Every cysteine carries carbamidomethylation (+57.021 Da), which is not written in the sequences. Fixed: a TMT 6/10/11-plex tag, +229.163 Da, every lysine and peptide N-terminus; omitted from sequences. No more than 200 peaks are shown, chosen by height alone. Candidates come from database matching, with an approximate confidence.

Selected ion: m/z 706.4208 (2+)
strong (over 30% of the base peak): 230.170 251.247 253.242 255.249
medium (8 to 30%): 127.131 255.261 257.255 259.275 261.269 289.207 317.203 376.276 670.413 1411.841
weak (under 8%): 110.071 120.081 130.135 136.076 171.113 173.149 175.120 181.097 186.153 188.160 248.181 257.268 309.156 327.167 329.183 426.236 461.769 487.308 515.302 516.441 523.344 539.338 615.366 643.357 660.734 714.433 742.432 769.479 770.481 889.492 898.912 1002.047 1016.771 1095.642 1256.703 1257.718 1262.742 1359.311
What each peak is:
- 376.276: y1
- 523.344: y2
- 670.413: y3
- 769.479: y4
- 1095.642: y7
- 317.203: b1
- 515.302: b3
- 643.357: b4
- 742.432: b5
- 889.492: b6
- 289.207: a1
- 487.308: a3
- 615.366: a4
- 714.433: a5
- 1411.841: prec
- 120.081: Imm-F
- 230.170: intact tag
- 127.131: reporter ion
- 130.135: reporter ion
- 770.481: y4 isotope
Peptide matches:
  SPTQVFFK (0.99)
Modifications: only the fixed ones; Elemental formula: C62[13C]8H108N12[15N]2O16; Bonds covered: 6 of 7; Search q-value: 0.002; Protein match: ATP synthase F(1) complex subunit delta, mitochondrial (A0A3Q2E3D0); Protein positions: 36-43; Taxon: Cyprinodon variegatus; Peptide ends: one end was not made by the enzyme

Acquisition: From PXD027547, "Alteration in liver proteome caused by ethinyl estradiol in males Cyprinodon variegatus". Species sampled: Cyprinodon variegatus. Proteolysis was carried out with trypsin. The mass spectrometer was LTQ Orbitrap Elite.